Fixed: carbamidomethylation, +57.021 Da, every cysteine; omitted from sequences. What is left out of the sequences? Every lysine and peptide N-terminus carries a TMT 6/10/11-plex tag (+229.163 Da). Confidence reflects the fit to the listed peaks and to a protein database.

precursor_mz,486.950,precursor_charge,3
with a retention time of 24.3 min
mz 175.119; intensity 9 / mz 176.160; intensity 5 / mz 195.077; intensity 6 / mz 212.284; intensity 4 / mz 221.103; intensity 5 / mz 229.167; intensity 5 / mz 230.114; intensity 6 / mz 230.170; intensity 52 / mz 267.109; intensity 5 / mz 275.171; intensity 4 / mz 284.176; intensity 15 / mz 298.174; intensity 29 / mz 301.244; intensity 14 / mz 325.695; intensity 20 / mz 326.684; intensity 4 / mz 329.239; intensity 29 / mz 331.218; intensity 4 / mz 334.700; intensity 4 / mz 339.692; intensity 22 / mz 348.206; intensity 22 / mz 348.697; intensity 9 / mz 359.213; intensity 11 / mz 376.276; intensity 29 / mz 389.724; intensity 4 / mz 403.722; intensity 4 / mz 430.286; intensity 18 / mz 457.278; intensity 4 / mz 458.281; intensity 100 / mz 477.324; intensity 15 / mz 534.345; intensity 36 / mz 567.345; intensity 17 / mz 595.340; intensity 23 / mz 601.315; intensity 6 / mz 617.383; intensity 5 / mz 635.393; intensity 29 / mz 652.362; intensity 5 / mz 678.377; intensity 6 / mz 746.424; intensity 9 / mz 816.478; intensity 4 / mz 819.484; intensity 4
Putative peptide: VEHTQTGTK - 0.99
Modified residues: only the fixed ones | Molecular formula: C57[13C]8H109N15[15N]2O20 | Theoretical neutral mass: 1457.8244 Da | Cleavages seen: 8 of 8 | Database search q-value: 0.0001 | Protein: Glycogen phosphorylase, liver form (Pygl, Q9ET01) | Residues: 207-215 | Taxon: Mus musculus | Measured neutral mass: 1457.828 Da
Fragment annotation: 458.281 (b2+) | 230.170 (intact tag) | 534.345 (y3+) | 635.393 (y4+) | 298.174 (b3++) | 329.239 (b1+) | 376.276 (y1+) | 595.340 (b3+) | 339.692 (b4-H2O++) | 430.286 (a2+) | 567.345 (a3+) | 477.324 (y2+) | 301.244 (a1+) | 746.424 (y5-NH3+) | 348.697 (b4++) | 678.377 (b4-H2O+) | 230.114 (internal-TQ) | 617.383 (y4-H2O+) | 267.109 (internal-EH) | 403.722 (b5-H2O++)

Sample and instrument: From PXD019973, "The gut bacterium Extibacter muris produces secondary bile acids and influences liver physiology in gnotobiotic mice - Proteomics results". This sample is of Mus musculus origin. Sample conditions: material: liver. Digestion enzyme: trypsin. Analysis was carried out on Q Exactive HF.